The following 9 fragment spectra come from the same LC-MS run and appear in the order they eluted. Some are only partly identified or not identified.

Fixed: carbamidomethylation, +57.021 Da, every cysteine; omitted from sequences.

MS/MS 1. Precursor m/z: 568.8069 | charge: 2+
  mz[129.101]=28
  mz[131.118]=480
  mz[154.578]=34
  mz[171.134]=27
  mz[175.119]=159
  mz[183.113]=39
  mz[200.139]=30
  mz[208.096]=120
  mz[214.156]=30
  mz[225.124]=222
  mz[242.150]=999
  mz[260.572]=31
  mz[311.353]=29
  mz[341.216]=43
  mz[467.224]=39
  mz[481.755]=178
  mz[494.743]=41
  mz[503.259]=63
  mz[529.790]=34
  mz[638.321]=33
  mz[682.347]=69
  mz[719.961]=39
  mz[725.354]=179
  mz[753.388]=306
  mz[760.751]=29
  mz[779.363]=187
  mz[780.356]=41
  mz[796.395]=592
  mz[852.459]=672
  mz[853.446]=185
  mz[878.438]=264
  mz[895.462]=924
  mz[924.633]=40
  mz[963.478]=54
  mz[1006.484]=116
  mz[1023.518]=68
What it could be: {"IQVASK[Carbamyl]YER": "90%"}
Modifications: carbamylation on K6; Bonds covered: 7 of 8; Observed mass: 1135.599 Da
Ions assigned: 175.119 [y1], 467.224 [y3], 638.321 [y4], 725.354 [y5], 796.395 [y6], 895.462 [y7], 1023.518 [y8], 242.150 [b2], 341.216 [b3], 481.755 [b8++], 779.363 [y6-NH3], 878.438 [y7-NH3], 1006.484 [y8-NH3], 503.259 [y8-H2O++], 225.124 [b2-NH3], 214.156 [a2]

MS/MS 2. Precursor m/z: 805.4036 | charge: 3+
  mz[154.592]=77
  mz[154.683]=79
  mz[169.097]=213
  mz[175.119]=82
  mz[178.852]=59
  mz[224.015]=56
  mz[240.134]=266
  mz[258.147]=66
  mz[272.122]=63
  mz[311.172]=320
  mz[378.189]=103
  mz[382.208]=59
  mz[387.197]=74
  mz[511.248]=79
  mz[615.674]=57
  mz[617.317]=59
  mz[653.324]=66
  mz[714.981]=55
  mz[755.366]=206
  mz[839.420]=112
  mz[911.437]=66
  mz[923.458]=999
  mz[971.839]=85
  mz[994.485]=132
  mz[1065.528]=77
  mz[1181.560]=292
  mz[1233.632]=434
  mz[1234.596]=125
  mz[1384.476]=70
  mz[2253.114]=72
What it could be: {"AKEEAPAAAAEAAPAAAPAPAAEPN[Deamidated]R": "90%"}
Modifications: deamidation on N25; Bonds covered: 8 of 25; Observed mass: 2413.189 Da
Ions assigned: 175.119 [y1], 387.197 [y3], 755.366 [y7], 378.189 [y7++], 923.458 [y9], 994.485 [y10], 1065.528 [y11], 1233.632 [y13], 617.317 [y13++], 839.420 [b9], 1181.560 [b13], 311.172 [b3-H2O], 511.248 [b5-H2O], 169.097 [internal AP], 240.134 [internal APA], 272.122 [internal AAE], 382.208 [internal PAAAA]

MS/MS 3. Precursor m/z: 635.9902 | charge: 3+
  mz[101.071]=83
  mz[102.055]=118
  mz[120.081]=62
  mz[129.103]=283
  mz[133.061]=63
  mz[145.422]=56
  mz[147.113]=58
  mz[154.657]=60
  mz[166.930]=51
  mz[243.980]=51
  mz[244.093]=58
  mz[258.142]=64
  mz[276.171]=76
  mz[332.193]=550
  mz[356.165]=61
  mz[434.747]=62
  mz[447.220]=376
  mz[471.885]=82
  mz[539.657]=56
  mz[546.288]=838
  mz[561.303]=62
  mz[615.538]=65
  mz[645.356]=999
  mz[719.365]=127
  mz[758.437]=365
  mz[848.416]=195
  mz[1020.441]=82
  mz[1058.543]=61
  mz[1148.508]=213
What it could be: {"FKGEVSAEGDQLVVN[Deamidated]GQK": "98%"}
Modifications: deamidation on N15; Bonds covered: 10 of 17; Observed mass: 1904.949 Da
Ions assigned: 147.113 [y1], 332.193 [y3], 447.220 [y4], 546.288 [y5], 645.356 [y6], 758.437 [y7], 1058.543 [y10], 276.171 [b2], 561.303 [b5], 719.365 [b7], 848.416 [b8], 129.103 [y1-H2O], 258.142 [y2-NH3], 244.093 [internal DQ], 101.071 [Q immonium], 102.055 [E immonium], 120.081 [F immonium]

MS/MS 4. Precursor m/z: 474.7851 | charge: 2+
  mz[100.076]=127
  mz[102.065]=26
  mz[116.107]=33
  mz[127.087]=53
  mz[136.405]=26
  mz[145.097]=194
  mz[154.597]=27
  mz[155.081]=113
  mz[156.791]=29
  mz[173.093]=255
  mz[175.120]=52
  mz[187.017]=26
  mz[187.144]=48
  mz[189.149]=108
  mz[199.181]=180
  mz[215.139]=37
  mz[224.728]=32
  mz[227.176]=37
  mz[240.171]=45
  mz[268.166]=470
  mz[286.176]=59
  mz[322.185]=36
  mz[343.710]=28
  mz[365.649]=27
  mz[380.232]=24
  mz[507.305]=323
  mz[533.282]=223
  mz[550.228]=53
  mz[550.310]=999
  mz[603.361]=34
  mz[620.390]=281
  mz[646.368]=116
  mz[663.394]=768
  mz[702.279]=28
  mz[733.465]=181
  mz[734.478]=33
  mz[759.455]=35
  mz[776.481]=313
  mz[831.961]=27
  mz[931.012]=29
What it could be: {"ATLLGK[Carbamyl]FR": "90%"}
Modifications: carbamylation on K6; Bonds covered: 5 of 7; Observed mass: 947.556 Da
Ions assigned: 175.120 [y1], 322.185 [y2], 550.310 [y4], 663.394 [y5], 776.481 [y6], 173.093 [b2], 286.176 [b3], 533.282 [y4-NH3], 646.368 [y5-NH3], 759.455 [y6-NH3], 380.232 [y6-NH3++], 155.081 [b2-H2O], 268.166 [b3-H2O], 145.097 [a2], 187.144 [internal TL-CO], 199.181 [internal LL-CO], 215.139 [internal TL], 227.176 [internal LL]

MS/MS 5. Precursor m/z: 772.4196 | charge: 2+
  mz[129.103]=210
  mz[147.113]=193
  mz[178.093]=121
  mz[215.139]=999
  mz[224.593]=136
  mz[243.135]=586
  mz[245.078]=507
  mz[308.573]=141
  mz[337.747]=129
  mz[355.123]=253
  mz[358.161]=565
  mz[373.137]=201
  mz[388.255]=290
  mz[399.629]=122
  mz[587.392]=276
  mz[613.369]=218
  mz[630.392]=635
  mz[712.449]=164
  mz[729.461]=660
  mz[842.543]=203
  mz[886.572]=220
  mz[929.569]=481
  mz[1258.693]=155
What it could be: {"LEDEQSLVAK[Carbamyl]LQK": "90%"}
Modifications: carbamylation on K10; Bonds covered: 8 of 12; Observed mass: 1542.825 Da
Ions assigned: 147.113 [y1], 388.255 [y3], 630.392 [y5], 729.461 [y6], 842.543 [y7], 929.569 [y8], 243.135 [b2], 358.161 [b3], 129.103 [y1-H2O], 613.369 [y5-NH3], 215.139 [a2], 245.078 [internal ED], 355.123 [internal DEQ-H2O], 373.137 [internal DEQ]

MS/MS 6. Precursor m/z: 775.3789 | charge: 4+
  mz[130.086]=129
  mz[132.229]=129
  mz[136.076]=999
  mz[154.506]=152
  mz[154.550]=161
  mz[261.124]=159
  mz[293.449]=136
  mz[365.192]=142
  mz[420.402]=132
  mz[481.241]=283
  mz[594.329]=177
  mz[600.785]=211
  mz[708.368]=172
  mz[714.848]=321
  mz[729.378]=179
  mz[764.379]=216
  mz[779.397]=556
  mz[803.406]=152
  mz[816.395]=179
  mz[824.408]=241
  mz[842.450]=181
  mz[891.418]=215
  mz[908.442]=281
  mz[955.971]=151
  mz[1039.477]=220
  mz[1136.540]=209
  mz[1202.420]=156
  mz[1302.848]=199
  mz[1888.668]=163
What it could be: {"VHQHNILN[Deamidated]DQVEVGNTYDIEANIGNYK": "80%", "VHQHNILNDQ[Deamidated]VEVGNTYDIEANIGNYK": "10%"}
Observed mass: 3097.486 Da
Ions assigned (best match): 481.241 [y4], 594.329 [y5], 708.368 [y6], 779.397 [y7], 908.442 [y8], 1136.540 [y10], 365.192 [b3], 729.378 [b6], 842.450 [b7], 600.785 [b10++], 714.848 [b12++], 764.379 [b13++], 1039.477 [b18++], 130.086 [y1-NH3], 891.418 [y8-NH3], 136.076 [Y immonium]

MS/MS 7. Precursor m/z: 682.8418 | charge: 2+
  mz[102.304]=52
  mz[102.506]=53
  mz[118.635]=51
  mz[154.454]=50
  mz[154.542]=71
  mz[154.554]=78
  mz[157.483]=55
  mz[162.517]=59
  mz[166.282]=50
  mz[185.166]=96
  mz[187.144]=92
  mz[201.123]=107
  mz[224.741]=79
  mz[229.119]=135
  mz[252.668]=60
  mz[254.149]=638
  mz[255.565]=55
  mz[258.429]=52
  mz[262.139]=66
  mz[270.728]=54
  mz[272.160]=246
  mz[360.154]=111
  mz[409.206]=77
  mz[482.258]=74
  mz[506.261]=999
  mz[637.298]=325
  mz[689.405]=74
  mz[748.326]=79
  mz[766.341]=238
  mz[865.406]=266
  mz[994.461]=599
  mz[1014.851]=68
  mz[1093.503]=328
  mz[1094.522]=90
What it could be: {"GTIVEVEMPFDK": "99%"}
Modifications: none; Bonds covered: 8 of 11; Observed mass: 1363.669 Da
Ions assigned: 262.139 [y2], 409.206 [y3], 506.261 [y4], 637.298 [y5], 766.341 [y6], 865.406 [y7], 994.461 [y8], 272.160 [b3], 748.326 [y6-H2O], 254.149 [b3-H2O], 482.258 [b5-H2O], 201.123 [internal VE-CO], 229.119 [internal VE], 360.154 [internal PFD]

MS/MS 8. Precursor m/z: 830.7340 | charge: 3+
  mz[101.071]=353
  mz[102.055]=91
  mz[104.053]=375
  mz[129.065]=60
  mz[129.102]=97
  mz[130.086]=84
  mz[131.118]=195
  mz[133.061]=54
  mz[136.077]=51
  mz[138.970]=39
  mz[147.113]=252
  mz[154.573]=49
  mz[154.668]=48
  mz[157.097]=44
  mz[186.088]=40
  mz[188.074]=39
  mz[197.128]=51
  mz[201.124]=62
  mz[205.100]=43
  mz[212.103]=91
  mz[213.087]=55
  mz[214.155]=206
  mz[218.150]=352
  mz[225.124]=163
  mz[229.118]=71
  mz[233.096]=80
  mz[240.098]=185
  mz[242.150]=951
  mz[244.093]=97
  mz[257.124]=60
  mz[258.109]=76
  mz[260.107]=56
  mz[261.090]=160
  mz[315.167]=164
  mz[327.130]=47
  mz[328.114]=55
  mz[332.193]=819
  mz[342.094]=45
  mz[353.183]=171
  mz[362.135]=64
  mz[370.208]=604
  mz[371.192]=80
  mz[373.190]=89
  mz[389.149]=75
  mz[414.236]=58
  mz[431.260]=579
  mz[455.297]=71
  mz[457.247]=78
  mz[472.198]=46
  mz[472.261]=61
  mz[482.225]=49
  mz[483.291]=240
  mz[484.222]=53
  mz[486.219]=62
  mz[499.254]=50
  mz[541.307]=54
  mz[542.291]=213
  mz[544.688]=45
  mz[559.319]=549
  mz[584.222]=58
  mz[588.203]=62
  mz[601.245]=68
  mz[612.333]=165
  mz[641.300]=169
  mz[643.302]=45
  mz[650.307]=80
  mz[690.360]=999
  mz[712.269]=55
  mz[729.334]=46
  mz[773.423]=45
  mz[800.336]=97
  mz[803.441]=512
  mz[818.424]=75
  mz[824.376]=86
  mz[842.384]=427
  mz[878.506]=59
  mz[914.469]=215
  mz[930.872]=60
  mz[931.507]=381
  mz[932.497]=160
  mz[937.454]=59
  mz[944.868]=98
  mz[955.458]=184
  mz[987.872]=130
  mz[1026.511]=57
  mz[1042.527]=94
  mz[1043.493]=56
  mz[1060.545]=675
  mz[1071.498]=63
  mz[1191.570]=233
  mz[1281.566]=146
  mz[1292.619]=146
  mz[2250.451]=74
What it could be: {"IQQIEN[Deamidated]DLDQTMEQLMQVNAK": "90%"}
Modifications: deamidation on N6; Bonds covered: 17 of 20; Observed mass: 2489.180 Da
Ions assigned: 147.113 [y1], 218.150 [y2], 332.193 [y3], 431.260 [y4], 559.319 [y5], 690.360 [y6], 803.441 [y7], 931.507 [y8], 1060.545 [y9], 1191.570 [y10], 1292.619 [y11], 242.150 [b2], 370.208 [b3], 483.291 [b4], 612.333 [b5], 842.384 [b7], 955.458 [b8], 129.102 [y1-H2O], 130.086 [y1-NH3], 201.124 [y2-NH3], 315.167 [y3-NH3], 414.236 [y4-NH3], 542.291 [y5-NH3], 914.469 [y8-NH3], 1042.527 [y9-H2O], 225.124 [b2-NH3], 353.183 [b3-NH3], 824.376 [b7-H2O], 937.454 [b8-H2O], 214.155 [a2], 455.297 [a4], 186.088 [internal NA], 205.100 [internal TM-CO], 229.118 [internal DL], 233.096 [internal TM], 240.098 [internal EQ-H2O], 244.093 [internal DQ], 257.124 [internal QQ], 258.109 [internal EQ], 260.107 [internal MQ], 261.090 [internal ME], 362.135 [internal TME], 371.192 [internal QIE], 373.190 [internal QLM], 389.149 [internal MEQ], 472.261 [internal LMQV], 486.219 [internal QIEN[Deamidated]], 499.254 [internal QQIE], 101.071 [Q immonium], 102.055 [E immonium], 104.053 [M immonium]

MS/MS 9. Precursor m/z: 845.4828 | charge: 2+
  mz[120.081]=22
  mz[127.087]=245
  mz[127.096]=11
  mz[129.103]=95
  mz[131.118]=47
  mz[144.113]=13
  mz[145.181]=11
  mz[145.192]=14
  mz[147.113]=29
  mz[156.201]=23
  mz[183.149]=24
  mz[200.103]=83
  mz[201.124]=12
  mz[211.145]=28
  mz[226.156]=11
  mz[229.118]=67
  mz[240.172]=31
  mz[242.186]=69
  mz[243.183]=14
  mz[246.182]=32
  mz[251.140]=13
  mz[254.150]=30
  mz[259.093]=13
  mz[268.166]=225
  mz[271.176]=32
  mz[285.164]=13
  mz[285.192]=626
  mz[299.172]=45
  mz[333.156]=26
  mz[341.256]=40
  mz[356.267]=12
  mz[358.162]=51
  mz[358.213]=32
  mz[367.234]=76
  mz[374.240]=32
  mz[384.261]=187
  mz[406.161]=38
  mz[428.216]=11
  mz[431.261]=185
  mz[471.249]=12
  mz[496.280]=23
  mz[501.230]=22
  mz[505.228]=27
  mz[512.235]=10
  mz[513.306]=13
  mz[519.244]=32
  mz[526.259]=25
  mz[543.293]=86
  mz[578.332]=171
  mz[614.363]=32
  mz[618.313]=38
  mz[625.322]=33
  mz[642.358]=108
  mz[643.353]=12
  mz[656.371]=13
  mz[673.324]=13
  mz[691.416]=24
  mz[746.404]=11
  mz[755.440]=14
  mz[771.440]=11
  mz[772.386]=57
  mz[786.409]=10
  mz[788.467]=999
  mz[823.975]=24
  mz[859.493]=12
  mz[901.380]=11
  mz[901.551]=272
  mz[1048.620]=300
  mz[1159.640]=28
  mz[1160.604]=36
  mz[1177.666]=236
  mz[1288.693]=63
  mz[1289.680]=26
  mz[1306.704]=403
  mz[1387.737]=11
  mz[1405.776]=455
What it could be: {"LK[Carbamyl]VEEFLPIFGQVK": "90%"}
Modifications: carbamylation on K2; Bonds covered: 12 of 13; Observed mass: 1688.951 Da
Ions assigned: 147.113 [y1], 246.182 [y2], 374.240 [y3], 431.261 [y4], 578.332 [y5], 691.416 [y6], 788.467 [y7], 901.551 [y8], 1048.620 [y9], 1177.666 [y10], 1306.704 [y11], 1405.776 [y12], 285.192 [b2], 384.261 [b3], 513.306 [b4], 129.103 [y1-H2O], 771.440 [y7-NH3], 1288.693 [y11-H2O], 1289.680 [y11-NH3], 268.166 [b2-NH3], 367.234 [b3-NH3], 496.280 [b4-NH3], 625.322 [b5-NH3], 772.386 [b6-NH3], 356.267 [a3], 183.149 [internal LP-CO], 201.124 [internal VE-CO], 211.145 [internal LP], 229.118 [internal VE], 243.183 [internal K[Carbamyl]V-CO], 259.093 [internal EE], 271.176 [internal K[Carbamyl]V], 333.156 [internal FGQ], 358.162 [internal VEE], 358.213 [internal FLP], 406.161 [internal EEF], 505.228 [internal VEEF], 519.244 [internal EEFL], 543.293 [internal PIFGQ], 642.358 [internal PIFGQV], 120.081 [F immonium]

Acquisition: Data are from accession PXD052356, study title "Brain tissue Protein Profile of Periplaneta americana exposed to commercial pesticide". Species sampled: Periplaneta americana. Proteome of brain tissue from American cockroaches killed by exposure to a commercial pesticide (Laxman Rekha) was profiled to identify proteins expressed under pesticide stress. A single pooled brain lysate from treated insects was analysed. Brain lysate in urea/thiourea buffer, TCEP/DTT reduction, trypsin digestion, desalting; EASY-nLC 1200 with PepMap C18 50 cm column, 60 min gradient; Q Exactive Plus Orbitrap, m/z 350-2000. Experimental condition: material: brain tissue; treatment: commercial pesticide (Laxman Rekha). Proteins were digested with trypsin. MS/MS fragmentation: HCD.